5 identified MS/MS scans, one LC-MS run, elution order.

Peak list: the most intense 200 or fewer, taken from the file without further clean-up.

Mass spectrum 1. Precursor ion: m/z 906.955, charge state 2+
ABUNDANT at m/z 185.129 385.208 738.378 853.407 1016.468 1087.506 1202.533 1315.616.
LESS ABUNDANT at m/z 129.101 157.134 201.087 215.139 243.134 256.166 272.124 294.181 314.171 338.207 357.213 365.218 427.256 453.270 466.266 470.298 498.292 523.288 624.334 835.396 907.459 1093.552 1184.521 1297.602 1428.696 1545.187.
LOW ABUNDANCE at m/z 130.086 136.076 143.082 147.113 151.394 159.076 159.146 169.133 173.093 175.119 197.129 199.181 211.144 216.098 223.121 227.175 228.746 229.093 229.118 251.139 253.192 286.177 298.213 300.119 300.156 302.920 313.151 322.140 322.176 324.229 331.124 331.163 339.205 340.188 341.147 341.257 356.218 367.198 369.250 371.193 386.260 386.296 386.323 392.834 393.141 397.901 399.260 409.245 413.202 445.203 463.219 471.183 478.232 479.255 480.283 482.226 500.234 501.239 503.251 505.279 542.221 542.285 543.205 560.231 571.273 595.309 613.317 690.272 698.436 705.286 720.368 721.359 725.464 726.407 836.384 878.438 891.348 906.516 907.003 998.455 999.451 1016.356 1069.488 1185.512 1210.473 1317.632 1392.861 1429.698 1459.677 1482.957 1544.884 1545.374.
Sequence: LAAEIIDAYN[Deamidated]NTGTAFK (95%)
Mods: deamidation on N10
Residues the ladder does not order: L1-A2
Labelled peaks: 147.11 (y1), 294.18 (y2), 365.22 (y3), 466.27 (y4), 523.29 (y5), 624.33 (y6), 738.38 (y7), 853.41 (y8), 1016.47 (y9), 1087.51 (y10), 1202.53 (y11), 1315.62 (y12), 1428.70 (y13), 185.13 (b2), 256.17 (b3), 385.21 (b4), 498.29 (b5), 726.41 (b7), 129.10 (y1-H2O), 130.09 (y1-NH3), 505.28 (y5-H2O), 720.37 (y7-H2O), 835.40 (y8-H2O), 836.38 (y8-NH3), 998.46 (y9-H2O), 1069.49 (y10-H2O), 1184.52 (y11-H2O), 1297.60 (y12-H2O), 367.20 (b4-H2O), 480.28 (b5-H2O), 157.13 (a2), 357.21 (a4), 470.30 (a5), 143.08 (AA internal), 159.08 (TG internal), 173.09 (TA internal), 199.18 (II-CO internal), 201.09 (AE internal), 215.14 (EI-CO internal), 216.10 (NT internal), 227.18 (II internal), 229.12 (ID internal), 243.13 (EI internal), 272.12 (AAE internal), 300.16 (IDA internal), 314.17 (AEI internal), 331.12 (N[Deamidated]NT internal), 331.16 (TGTA internal), 338.21 (EII-H2O internal), 356.22 (EII internal), 393.14 (YN[Deamidated]N internal), 427.26 (AEII internal), 463.22 (IDAY internal), 136.08 (imm(Y)), 999.45 (y9-H2O 13C), 1429.70 (y13 13C)

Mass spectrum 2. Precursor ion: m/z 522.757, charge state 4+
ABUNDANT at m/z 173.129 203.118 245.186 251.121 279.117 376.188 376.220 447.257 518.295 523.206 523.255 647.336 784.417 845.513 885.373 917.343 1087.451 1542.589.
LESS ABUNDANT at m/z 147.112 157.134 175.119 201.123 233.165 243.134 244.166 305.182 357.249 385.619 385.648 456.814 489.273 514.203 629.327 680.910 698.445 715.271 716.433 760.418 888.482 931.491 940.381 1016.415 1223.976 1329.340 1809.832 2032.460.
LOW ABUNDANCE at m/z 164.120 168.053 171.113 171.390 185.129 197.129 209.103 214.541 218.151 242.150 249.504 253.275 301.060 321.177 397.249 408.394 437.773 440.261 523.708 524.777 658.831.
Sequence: GIFAHN[Deamidated]DEMALGAIEAAASAK (90%)
Mods: deamidation on N6
Residues the ladder does not order: G1-I2, F3-E8, G12-A13
Labelled peaks: 147.11 (y1), 218.15 (y2), 305.18 (y3), 376.22 (y4), 447.26 (y5), 518.30 (y6), 647.34 (y7), 760.42 (y8), 888.48 (y10), 171.11 (b2), 885.37 (b8), 1016.42 (b9), 1087.45 (b10), 201.12 (y2-NH3), 629.33 (y7-H2O), 242.15 (ALG internal)

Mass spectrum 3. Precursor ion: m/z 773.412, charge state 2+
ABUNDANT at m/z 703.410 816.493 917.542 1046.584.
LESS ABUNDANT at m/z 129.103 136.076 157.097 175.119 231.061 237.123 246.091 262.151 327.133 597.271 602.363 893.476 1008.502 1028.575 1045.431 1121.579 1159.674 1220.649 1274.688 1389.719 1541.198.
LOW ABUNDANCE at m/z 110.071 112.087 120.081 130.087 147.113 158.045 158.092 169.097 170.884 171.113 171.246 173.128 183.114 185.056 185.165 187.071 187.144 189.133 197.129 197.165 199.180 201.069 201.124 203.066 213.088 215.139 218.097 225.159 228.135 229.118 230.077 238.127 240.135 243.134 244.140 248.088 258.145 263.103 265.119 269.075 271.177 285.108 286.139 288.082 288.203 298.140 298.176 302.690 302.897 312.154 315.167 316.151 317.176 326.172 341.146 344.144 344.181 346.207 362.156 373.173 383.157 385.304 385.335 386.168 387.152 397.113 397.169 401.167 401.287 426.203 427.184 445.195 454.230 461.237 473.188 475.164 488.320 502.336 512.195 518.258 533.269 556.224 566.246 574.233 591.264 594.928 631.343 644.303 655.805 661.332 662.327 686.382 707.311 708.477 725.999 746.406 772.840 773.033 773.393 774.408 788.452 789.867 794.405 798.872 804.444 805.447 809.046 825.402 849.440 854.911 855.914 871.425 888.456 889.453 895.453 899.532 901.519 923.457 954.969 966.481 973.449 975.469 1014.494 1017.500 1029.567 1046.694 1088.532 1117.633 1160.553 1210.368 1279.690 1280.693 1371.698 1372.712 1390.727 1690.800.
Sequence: GVN[Deamidated]DLETLTNSLLR (99%)
Mods: deamidation on N3
Residues the ladder does not order: G1-V2
Labelled peaks: 175.12 (y1), 288.20 (y2), 401.29 (y3), 488.32 (y4), 602.36 (y5), 703.41 (y6), 816.49 (y7), 917.54 (y8), 1046.58 (y9), 1159.67 (y10), 1274.69 (y11), 1389.72 (y12), 157.10 (b2), 387.15 (b4), 1371.70 (b13), 158.09 (y1-NH3), 271.18 (y2-NH3), 686.38 (y6-NH3), 899.53 (y8-H2O), 1028.58 (y9-H2O), 825.40 (b8-H2O), 129.10 (a2), 173.13 (SL-CO internal), 183.11 (SL-H2O internal), 187.14 (TL-CO internal), 197.13 (TL-H2O internal), 201.12 (SL internal), 203.07 (N[Deamidated]D-CO internal), 215.14 (TL internal), 229.12 (DL internal), 231.06 (N[Deamidated]D internal), 243.13 (LE internal), 315.17 (NSL internal), 326.17 (LET-H2O internal), 344.14 (N[Deamidated]DL internal), 344.18 (LET internal), 473.19 (N[Deamidated]DLE internal), 112.09 (imm(R-NH3)), 244.14 (LE internal 13C), 1372.71 (b13 13C), 1390.73 (y12 13C)

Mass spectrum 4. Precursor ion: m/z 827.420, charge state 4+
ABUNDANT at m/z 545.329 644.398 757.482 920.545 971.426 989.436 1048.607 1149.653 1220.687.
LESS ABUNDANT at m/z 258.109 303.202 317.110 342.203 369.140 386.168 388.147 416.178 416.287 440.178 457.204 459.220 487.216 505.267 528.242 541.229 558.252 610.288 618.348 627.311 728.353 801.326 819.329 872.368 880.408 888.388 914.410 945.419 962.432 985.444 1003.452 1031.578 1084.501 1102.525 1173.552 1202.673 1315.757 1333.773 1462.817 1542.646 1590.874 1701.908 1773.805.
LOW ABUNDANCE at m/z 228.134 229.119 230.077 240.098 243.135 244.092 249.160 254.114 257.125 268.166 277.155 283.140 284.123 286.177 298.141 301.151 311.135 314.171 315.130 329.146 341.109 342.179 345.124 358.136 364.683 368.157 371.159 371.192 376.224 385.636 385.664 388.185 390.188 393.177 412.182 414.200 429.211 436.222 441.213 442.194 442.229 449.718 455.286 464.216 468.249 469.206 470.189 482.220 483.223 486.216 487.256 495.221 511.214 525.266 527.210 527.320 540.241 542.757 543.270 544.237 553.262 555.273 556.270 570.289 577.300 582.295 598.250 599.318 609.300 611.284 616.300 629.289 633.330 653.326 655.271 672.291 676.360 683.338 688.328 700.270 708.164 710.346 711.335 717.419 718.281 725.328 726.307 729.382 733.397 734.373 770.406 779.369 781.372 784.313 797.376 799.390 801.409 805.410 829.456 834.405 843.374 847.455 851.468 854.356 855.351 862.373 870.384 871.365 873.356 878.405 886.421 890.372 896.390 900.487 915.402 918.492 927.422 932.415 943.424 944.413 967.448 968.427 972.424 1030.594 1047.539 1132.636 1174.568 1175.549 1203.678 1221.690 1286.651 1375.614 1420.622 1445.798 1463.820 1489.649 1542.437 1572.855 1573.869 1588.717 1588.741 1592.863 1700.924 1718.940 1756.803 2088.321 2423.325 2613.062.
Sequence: AVN[Deamidated]GANVTC[Carbamidomethyl]TIASDNVQGAELATQYLVELVGK (90%) / AVNGAN[Deamidated]VTC[Carbamidomethyl]TIASDNVQGAELATQYLVELVGK (5%)
Localization is not certain.
Mods: deamidation on N3 and carbamidomethylation on C9
Residues the ladder does not order: A1-A5, S13-D14, V30-K32
Labelled peaks (top candidate): 303.20 (y3), 416.29 (y4), 545.33 (y5), 644.40 (y6), 757.48 (y7), 920.55 (y8), 1048.61 (y9), 1149.65 (y10), 1220.69 (y11), 1333.77 (y12), 1462.82 (y13), 1590.87 (y15), 1718.94 (y16), 414.20 (b5), 528.24 (b6), 627.31 (b7), 728.35 (b8), 888.39 (b9), 989.44 (b10), 1102.53 (b11), 1173.55 (b12), 1375.61 (b14), 1489.65 (b15), 1588.72 (b16), 1773.81 (b18), 286.18 (y3-NH3), 527.32 (y5-H2O), 1030.59 (y9-H2O), 1031.58 (y9-NH3), 1202.67 (y11-H2O), 1315.76 (y12-H2O), 1445.80 (y13-NH3), 1572.86 (y15-H2O), 1700.92 (y16-H2O), 1701.91 (y16-NH3), 511.21 (b6-NH3), 609.30 (b7-H2O), 610.29 (b7-NH3), 710.35 (b8-H2O), 711.34 (b8-NH3), 870.38 (b9-H2O), 871.37 (b9-NH3), 971.43 (b10-H2O), 1084.50 (b11-H2O), 599.32 (a7), 228.13 (VQ internal), 229.12 (VE internal), 230.08 (DN internal), 240.10 (GAE-H2O internal), 243.14 (EL internal), 244.09 (N[Deamidated]GA internal), 249.16 (YL-CO internal), 257.13 (QGA internal), 258.11 (GAE internal), 277.16 (YL internal), 283.14 (ATQ-H2O internal), 301.15 (ATQ internal), 314.17 (AEL internal), 317.11 (SDN internal), 329.15 (DNV internal), 342.18 (NVQ internal), 342.20 (LVE internal), 358.14 (N[Deamidated]GAN internal), 371.19 (GAEL internal), 376.22 (YLV internal), 386.17 (QGAE internal), 388.15 (ASDN internal), 393.18 (TQY internal), 416.18 (SDNV internal), 455.29 (LVEL internal), 457.20 (DNVQ internal), 464.22 (ATQY internal), 505.27 (YLVE internal), 972.42 (b10-H2O 13C), 1203.68 (y11-H2O 13C), 1221.69 (y11 13C), 1463.82 (y13 13C), 1573.87 (y15-H2O 13C)

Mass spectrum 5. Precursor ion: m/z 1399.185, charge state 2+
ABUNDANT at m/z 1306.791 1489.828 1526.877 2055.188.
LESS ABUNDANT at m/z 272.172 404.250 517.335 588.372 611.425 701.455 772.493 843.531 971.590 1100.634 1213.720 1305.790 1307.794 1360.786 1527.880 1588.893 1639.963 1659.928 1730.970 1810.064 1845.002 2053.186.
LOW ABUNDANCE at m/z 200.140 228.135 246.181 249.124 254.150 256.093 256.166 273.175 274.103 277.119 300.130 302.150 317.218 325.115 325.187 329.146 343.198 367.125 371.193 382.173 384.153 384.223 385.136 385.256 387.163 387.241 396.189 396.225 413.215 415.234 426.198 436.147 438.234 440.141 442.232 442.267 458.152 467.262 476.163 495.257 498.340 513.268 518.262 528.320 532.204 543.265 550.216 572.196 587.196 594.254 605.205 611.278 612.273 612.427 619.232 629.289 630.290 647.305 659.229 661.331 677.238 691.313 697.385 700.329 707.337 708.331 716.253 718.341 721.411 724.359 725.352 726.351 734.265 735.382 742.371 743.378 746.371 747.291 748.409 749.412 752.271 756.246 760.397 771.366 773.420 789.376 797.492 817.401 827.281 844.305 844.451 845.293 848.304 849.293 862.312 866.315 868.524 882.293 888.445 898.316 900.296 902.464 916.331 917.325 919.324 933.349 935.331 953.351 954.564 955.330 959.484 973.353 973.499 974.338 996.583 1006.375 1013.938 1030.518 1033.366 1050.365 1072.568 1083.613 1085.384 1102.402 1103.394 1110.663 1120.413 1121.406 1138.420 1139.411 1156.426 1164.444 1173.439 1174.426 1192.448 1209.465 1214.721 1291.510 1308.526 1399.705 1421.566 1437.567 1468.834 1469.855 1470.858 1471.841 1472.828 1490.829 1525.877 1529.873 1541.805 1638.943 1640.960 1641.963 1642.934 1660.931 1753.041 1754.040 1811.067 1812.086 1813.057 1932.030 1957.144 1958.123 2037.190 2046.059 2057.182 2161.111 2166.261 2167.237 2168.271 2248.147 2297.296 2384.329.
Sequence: FEN[Deamidated]GTSDNSNAAVEFLEQAAIALSAVK (95%)
Mods: deamidation on N3
Protein match: Uncharacterized protein (FUT82_12870, A0A0B7GZW9)
Residues the ladder does not order: F1-E2, N3-T5, V26-K27
Labelled peaks: 246.18 (y2), 317.22 (y3), 404.25 (y4), 517.34 (y5), 588.37 (y6), 701.46 (y7), 772.49 (y8), 843.53 (y9), 971.59 (y10), 1100.63 (y11), 1213.72 (y12), 1360.79 (y13), 1489.83 (y14), 1588.89 (y15), 1659.93 (y16), 1730.97 (y17), 1845.00 (y18), 1932.03 (y19), 2161.11 (y21), 2248.15 (y22), 277.12 (b2), 550.22 (b5), 752.27 (b7), 866.32 (b8), 953.35 (b9), 1138.42 (b11), 1209.47 (b12), 1308.53 (b13), 1437.57 (b14), 954.56 (y10-NH3), 1083.61 (y11-NH3), 532.20 (b5-H2O), 619.23 (b6-H2O), 734.27 (b7-H2O), 848.30 (b8-H2O), 849.29 (b8-NH3), 935.33 (b9-H2O), 1050.37 (b10-NH3), 1120.41 (b11-H2O), 1121.41 (b11-NH3), 1192.45 (b12-NH3), 1291.51 (b13-NH3), 249.12 (a2), 256.09 (N[Deamidated]GT-H2O internal), 256.17 (AAI internal), 274.10 (N[Deamidated]GT internal), 329.15 (EQA internal), 343.20 (ALSA internal), 371.19 (LEQ internal), 384.22 (QAAI internal), 387.16 (NSNA internal), 442.23 (LEQA internal), 518.26 (FLEQ internal), 1214.72 (y12 13C), 1490.83 (y14 13C), 1660.93 (y16 13C)

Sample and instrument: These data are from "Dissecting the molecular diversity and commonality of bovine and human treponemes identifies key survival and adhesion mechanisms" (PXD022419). Proteolytic enzyme: trypsin. Mass spectrometer: Q Exactive.